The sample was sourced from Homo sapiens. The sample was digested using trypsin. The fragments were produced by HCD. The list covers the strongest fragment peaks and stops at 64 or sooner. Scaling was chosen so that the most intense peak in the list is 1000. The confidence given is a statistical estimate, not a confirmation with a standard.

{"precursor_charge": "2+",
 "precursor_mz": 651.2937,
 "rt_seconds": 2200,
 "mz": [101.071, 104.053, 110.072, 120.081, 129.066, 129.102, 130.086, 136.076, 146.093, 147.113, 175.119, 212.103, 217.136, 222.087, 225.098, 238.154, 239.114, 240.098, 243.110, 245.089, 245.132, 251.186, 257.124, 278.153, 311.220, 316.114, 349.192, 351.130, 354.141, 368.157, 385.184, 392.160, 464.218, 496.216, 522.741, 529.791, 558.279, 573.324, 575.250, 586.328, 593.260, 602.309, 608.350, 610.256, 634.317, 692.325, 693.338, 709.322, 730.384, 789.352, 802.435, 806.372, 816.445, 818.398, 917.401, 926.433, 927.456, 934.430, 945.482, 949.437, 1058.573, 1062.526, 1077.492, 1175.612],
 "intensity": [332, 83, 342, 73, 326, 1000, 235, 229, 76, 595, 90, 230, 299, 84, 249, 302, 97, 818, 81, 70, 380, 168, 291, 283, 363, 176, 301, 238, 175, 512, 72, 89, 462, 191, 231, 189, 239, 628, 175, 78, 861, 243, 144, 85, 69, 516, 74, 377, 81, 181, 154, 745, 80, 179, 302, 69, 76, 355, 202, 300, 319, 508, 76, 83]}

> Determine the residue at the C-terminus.
K (lysine).

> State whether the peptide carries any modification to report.
Yes, the peptide has cyclisation to pyroglutamate on the N-terminus.

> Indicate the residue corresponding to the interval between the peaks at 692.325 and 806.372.
It works out to 114.047, which fits asparagine (N) (residue mass 114.043).

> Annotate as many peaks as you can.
{"imm(Q)": 101.071, "imm(M)": 104.053, "y1-18": 129.102, "y1-17": 130.086, "y1": 147.113, "a2": 212.103, "b2-18": 222.087, "b2": 240.098, "int. QN": 243.110, "int. QQ": 257.124, "y2": 278.153, "int. EDA": 316.114, "y3": 349.192, "b3-17": 351.130, "b3": 368.157, "int. QQQ": 385.184, "y4": 464.218, "b4": 496.216, "y9-18^2+": 522.741, "y5-18": 575.250, "y5": 593.260, "b5": 610.256, "y6": 692.325, "b6": 709.322, "y7-17": 789.352, "y7": 806.372, "y8-17": 917.401, "y8": 934.430}

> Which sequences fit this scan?
* [Gln->pyro-Glu]-QQQQNVEDAMK: 0.99

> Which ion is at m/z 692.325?
The ion y6 gives the peak at m/z 692.325; it corresponds to the last 6 residues (VEDAMK), charge 1+.

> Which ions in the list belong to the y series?
y1, y2, y3, y4, y5, y6, y7 and y8.